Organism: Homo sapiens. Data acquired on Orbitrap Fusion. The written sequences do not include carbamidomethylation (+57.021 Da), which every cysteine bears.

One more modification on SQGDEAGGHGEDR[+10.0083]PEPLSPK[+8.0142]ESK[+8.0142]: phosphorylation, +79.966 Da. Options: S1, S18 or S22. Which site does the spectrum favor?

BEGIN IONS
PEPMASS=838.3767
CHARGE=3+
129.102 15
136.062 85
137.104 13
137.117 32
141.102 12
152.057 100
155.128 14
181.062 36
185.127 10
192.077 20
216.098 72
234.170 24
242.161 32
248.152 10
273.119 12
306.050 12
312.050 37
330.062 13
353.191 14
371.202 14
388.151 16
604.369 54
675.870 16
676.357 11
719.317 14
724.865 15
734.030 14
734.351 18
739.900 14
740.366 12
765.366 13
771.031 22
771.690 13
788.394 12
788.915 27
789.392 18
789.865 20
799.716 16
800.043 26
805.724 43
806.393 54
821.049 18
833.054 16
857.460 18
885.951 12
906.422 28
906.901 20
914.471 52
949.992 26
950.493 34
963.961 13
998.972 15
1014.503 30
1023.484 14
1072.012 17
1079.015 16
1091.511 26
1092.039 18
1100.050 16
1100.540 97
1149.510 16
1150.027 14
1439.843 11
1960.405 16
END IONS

Localized to S18: SQGDEAGGHGEDR[+10.0083]PEPLS[+79.9663]PK[+8.0142]ESK[+8.0142]. Judged by y2 at 242.161, y3 at 371.202 and y5 at 604.369, the fit is to S18 and not to S22. Compatible with b2 at 216.098, b4 at 388.151 and y21^2 at 1149.510: S18. Not compatible: S1.

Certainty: 99%
Peak identities:
155.128  y1
242.161  y2
371.202  y3
604.369  y5
906.422  y15^2
998.972  y18^2
1149.510  y21^2
216.098  b2
273.119  b3
388.151  b4
137.117  y1-H2O
353.191  y3-H2O
788.915  y14-H3PO4^2
857.460  y15-H3PO4^2
885.951  y16-H3PO4^2
914.471  y17-H3PO4^2
949.992  y18-H3PO4^2
1014.503  y19-H3PO4^2
1072.012  y20-H3PO4^2
1100.540  y21-H3PO4^2
805.724  precursor-H3PO4^3
950.493  y18-H3PO4^2 13C
1150.027  y21^2 13C